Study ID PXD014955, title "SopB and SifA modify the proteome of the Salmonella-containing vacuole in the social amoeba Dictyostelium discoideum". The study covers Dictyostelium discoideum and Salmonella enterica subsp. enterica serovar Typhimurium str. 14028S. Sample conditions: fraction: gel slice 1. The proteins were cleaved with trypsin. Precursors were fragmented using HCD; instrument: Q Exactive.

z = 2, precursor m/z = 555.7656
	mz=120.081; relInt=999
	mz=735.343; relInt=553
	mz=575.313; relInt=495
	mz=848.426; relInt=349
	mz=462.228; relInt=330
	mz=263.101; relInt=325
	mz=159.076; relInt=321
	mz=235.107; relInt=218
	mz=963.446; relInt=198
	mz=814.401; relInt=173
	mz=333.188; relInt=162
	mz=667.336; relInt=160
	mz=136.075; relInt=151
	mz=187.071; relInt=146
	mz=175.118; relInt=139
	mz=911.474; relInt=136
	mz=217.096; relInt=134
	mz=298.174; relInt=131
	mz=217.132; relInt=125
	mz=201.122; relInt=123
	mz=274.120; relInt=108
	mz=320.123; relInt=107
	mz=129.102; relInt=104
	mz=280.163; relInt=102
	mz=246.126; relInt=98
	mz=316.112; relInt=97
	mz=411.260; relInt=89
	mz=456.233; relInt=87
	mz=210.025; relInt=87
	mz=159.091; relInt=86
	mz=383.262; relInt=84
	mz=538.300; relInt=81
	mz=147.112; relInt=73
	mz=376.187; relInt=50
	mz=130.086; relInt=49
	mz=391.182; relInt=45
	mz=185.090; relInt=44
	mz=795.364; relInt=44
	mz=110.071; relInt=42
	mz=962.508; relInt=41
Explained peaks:
ion	m/z
y1	175.118
y3	333.188
y4	462.228
y5	575.313
y6	735.343
y7	848.426
y8	963.446
b2	263.101
b3	376.187
a2	235.107
internal TG	159.076
internal LC(cam)-CO	246.126
internal LC(cam)	274.120
imm. F	120.081
Call: FDLC(cam)IETGR, 99%
PTMs: carbamidomethylation on C4
Theoretical neutral mass: 1109.5175 Da
Precursor error: -0.8 ppm
Bonds covered: 7 of 8
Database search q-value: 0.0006
Source protein: Nucleoside diphosphate kinase, mitochondrial (ndkM, P34093)
Position in protein: 174-182
Species: Dictyostelium discoideum
Stretches of unproven order: T7-G8